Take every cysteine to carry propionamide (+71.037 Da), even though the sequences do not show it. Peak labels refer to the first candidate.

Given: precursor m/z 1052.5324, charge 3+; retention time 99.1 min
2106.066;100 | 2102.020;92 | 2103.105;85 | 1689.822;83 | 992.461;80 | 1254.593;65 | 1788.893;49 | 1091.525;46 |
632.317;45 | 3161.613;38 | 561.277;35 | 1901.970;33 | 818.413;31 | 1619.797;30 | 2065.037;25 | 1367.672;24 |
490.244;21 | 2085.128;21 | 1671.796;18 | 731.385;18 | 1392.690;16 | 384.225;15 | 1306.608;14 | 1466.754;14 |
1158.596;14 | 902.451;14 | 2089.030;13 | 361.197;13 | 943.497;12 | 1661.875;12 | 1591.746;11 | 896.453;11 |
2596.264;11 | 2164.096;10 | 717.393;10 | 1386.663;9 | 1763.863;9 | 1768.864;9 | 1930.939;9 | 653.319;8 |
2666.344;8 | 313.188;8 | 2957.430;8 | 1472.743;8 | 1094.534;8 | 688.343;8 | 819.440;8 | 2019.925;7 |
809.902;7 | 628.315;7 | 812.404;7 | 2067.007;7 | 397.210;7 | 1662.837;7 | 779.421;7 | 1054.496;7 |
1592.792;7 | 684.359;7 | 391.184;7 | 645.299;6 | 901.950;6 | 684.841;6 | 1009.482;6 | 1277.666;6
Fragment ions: 313.188 [b3+], 361.197 [y2+], 384.225 [b4+], 397.210 [internal-PEAV], 490.244 [y3+], 561.277 [y4+], 632.317 [y5+], 688.343 [b13-NH3++], 731.385 [y6+], 809.902 [b15++], 818.413 [y7+], 992.461 [y8+], 1091.525 [y9+], 1254.593 [y10+], 1277.666 [b12+], 1367.672 [y11+], 1386.663 [y24++], 1392.690 [b13+], 1466.754 [y12+], 1671.796 [b16-H2O+], 1689.822 [b16+], 1763.863 [y15+], 1788.893 [b17+], 1901.970 [b18+], 2065.037 [b19+], 2164.096 [b20+], 2666.344 [b25+], 2957.430 [y26+]
Likeliest peptide: VVNAPIFHVNADDPEAVIYVCSVAAEWR (prob. 99%)
Modifications: only the fixed ones; Elemental formula: C143H215N37O42S; Calculated mass: 3154.5546 Da; Protein match: 2-oxoglutarate dehydrogenase-like, mitochondrial (OGDHL, Q9ULD0); Protein's organism: Homo sapiens; Residues the ladder does not order: P5-D12, P14-E15, W27-R28

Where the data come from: The sample was prepared from Homo sapiens. Sample details: material: cerebral cortex; clinical group: chronic traumatic encephalopathy; extract: sarkosyl-insoluble fraction. Digestion was done with trypsin. The instrument was timsTOF Pro.